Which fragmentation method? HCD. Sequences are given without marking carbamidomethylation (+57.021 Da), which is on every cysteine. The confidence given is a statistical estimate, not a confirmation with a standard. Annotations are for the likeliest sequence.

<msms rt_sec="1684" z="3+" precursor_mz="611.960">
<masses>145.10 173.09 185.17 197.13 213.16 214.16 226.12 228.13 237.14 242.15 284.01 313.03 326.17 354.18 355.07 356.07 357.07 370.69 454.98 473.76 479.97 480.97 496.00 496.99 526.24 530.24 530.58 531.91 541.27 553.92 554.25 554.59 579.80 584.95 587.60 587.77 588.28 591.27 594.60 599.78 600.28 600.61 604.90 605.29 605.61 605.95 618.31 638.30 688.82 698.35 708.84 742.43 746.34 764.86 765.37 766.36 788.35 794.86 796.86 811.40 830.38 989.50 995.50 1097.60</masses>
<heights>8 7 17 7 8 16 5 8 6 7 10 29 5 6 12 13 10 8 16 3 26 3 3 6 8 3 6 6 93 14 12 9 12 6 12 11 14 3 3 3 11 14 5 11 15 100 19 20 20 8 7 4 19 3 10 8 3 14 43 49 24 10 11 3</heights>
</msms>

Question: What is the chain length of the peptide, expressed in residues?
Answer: 16 amino acid residues.

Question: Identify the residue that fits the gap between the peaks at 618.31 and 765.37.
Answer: A residue mass of 147.07, that of phenylalanine (F), matches the observed gap of 147.06.

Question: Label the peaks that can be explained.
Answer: 618.31 [y5]; 765.37 [y6]; 587.77 [y10²⁺]; 638.30 [y11²⁺]; 688.82 [y12²⁺]; 746.34 [y13²⁺]; 796.86 [y14²⁺]; 242.15 [b2]; 766.36 [b14²⁺]; 830.38 [b15²⁺]; 788.35 [y14-NH3²⁺]; 326.17 [b3-NH3]; 541.27 [b5-H2O]; 526.24 [b10-H2O²⁺]; 599.78 [b11-H2O²⁺]; 600.28 [b11-NH3²⁺]; 214.16 [a2]; 605.95 [parent-H2O³⁺]; 588.28 [y10²⁺ iso1]

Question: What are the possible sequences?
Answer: QITDTTGSHQFPAM(ox)QR, 99%

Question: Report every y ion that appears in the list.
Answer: y5, y6, y10, y11, y12, y13 and y14.

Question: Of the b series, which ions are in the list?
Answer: b2, b14 and b15.

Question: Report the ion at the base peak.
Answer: Peak at m/z 605.95, assigned parent-H2O³⁺: the whole peptide after loss of water.

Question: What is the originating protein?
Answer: GTP-binding protein Di-Ras2 (DIRAS2, Q96HU8), residues 58 to 73 (other genes whose proteins hold it: 1).